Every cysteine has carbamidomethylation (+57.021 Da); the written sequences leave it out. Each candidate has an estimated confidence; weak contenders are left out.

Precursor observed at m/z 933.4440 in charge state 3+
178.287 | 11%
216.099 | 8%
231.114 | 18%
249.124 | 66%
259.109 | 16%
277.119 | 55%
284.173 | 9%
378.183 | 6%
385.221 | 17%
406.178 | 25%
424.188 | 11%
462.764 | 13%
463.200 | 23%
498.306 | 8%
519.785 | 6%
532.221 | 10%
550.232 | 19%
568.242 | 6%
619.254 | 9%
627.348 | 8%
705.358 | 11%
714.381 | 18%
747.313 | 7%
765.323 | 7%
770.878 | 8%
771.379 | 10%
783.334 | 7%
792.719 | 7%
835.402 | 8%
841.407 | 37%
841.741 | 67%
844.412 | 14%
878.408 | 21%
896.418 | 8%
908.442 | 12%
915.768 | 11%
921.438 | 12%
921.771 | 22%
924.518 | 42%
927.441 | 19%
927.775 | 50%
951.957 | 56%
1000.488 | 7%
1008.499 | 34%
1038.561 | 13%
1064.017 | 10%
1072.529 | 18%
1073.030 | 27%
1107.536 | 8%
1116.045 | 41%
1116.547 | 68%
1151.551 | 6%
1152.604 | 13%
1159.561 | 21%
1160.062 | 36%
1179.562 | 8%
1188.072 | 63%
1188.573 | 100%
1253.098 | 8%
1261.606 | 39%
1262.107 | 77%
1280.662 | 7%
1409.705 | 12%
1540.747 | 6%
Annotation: no ion series assigned
Likeliest peptide: none found
Precursor neutral mass: 2797.310 Da

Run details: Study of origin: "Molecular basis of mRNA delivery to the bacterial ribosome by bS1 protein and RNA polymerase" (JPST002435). Organism(s): Escherichia coli. Conditions of this sample: fraction: peptide SEC fraction 8. Digest: trypsin. MS2 spectra: HCD, acquired on Orbitrap Fusion Lumos.